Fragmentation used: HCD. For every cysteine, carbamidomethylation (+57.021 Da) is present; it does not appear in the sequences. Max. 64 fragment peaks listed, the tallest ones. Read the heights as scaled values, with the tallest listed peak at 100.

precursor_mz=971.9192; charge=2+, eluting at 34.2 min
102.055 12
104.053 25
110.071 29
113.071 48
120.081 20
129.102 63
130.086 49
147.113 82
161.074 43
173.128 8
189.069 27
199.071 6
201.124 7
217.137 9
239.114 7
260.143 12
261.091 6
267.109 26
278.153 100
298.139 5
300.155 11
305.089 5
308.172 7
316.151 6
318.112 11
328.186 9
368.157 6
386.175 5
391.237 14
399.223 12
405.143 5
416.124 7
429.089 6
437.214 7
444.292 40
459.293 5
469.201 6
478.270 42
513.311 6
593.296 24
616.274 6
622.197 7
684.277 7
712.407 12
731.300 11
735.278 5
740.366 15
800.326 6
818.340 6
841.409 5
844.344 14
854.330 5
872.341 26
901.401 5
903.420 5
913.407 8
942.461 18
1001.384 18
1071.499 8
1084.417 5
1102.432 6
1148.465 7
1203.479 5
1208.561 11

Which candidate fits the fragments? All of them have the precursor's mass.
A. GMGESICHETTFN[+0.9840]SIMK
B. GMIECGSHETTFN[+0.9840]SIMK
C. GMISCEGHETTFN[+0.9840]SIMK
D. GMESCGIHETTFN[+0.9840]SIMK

D; GMESCGIHETTFN[+0.9840]SIMK.

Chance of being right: 0.99
Peak annotations: 147.113 is y1, 278.153 is y2, 391.237 is y3, 478.270 is y4, 593.296 is y5, 740.366 is y6, 841.409 is y7, 942.461 is y8, 1071.499 is y9, 1208.561 is y10, 189.069 is b2, 318.112 is b3, 405.143 is b4, 622.197 is b6, 735.278 is b7, 872.341 is b8, 1001.384 is b9, 1102.432 is b10, 1203.479 is b11, 129.102 is y1-H2O, 130.086 is y1-NH3, 260.143 is y2-H2O, 854.330 is b8-H2O, 1084.417 is b10-H2O, 161.074 is a2, 844.344 is a8, 173.128 is internal SI-CO, 201.124 is internal SI, 239.114 is internal HE-CO, 261.091 is internal ME, 267.109 is internal HE, 298.139 is internal N[+0.9840]SI-H2O, 305.089 is internal SCG, 308.172 is internal GIH, 316.151 is internal N[+0.9840]SI, 368.157 is internal HET, 437.214 is internal GIHE, 469.201 is internal HETT, 102.055 is imm. E, 104.053 is imm. M, 110.071 is imm. H, 120.081 is imm. F